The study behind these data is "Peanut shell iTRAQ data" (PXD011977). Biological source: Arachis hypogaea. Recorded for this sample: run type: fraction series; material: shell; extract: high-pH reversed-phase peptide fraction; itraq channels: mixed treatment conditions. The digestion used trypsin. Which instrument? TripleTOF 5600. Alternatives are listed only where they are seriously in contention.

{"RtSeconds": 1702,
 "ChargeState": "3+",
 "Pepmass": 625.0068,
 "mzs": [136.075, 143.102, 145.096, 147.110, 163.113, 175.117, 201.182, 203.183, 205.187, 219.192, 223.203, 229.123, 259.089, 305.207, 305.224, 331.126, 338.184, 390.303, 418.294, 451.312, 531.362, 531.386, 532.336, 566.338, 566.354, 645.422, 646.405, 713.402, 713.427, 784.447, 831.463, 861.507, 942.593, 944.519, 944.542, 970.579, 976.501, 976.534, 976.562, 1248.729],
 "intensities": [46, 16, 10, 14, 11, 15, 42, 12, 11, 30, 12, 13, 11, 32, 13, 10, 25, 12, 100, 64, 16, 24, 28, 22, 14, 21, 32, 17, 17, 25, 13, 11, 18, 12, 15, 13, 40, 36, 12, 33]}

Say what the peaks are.
305.207: whole tag, 331.126: int DSQ, 390.303: a1, 418.294: b1, 451.312: y1, 531.386: b2, 566.338: y2, 646.405: b3, 713.402: y3, 784.447: y4, 861.507: b5, 976.534: b6

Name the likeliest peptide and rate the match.
[iTRAQ8plex]-IIDSQDIAFDK[iTRAQ8plex] 99%

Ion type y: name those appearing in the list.
y1, y2, y3 and y4.